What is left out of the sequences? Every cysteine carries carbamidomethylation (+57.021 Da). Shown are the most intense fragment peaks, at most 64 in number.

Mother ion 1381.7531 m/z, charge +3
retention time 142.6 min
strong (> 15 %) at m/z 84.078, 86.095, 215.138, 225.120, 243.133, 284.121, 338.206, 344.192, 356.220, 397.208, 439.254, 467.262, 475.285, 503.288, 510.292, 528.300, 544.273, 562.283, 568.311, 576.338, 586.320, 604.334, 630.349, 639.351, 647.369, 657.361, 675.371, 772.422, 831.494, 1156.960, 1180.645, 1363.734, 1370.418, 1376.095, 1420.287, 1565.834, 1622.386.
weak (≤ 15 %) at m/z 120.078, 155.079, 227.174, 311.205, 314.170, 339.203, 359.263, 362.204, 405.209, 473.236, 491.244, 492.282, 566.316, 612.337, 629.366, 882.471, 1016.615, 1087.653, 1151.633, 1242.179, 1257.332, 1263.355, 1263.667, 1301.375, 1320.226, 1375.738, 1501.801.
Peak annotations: {"359.263": "y3 +VLK", "831.494": "y7", "1016.615": "y9 +GK", "1087.653": "y10 +A", "1242.179": "y22^2+", "1320.226": "y24^2+ +GV", "1363.734": "y25^2+ +S", "1420.287": "y26^2+ +L", "1501.801": "y27^2+ +Y", "1565.834": "y28^2+ +Q", "1622.386": "y29^2+ +L", "243.133": "b2 +EL", "356.220": "b3 +L", "503.288": "b4 +F", "604.334": "b5 +T", "675.371": "b6 +A", "772.422": "b7 +P", "225.120": "b2-H2O", "338.206": "b3-H2O", "586.320": "b5-H2O", "657.361": "b6-H2O", "882.471": "b9-H2O", "215.138": "a2", "576.338": "a5", "1375.738": "p-H2O^3+", "1376.095": "p-NH3^3+", "227.174": "int(LL)", "339.203": "int(PGAL)", "467.262": "int(PGALQ)", "473.236": "int(PFVE)", "86.095": "imm. L/I", "120.078": "imm. F"}
ID: ELLFTAPGALQYLSGVILFEETLYQSTAAGKPFVEVLK
Confidence: 90%
Explained intensity: 58% | Bond coverage: 17 of 37 | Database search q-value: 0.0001 | From protein: Fructose-bisphosphate aldolase (L484_013808, W9QQH1)

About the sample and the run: Species of origin: Morus alba. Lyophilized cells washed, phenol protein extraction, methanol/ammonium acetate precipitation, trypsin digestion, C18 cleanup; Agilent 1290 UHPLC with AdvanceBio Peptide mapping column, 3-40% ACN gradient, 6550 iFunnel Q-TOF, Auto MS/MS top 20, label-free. Enzyme used for proteolysis: trypsin. Tandem mass spectra were obtained on 6550 iFunnel Q-TOF LC/MS by means of CID fragmentation.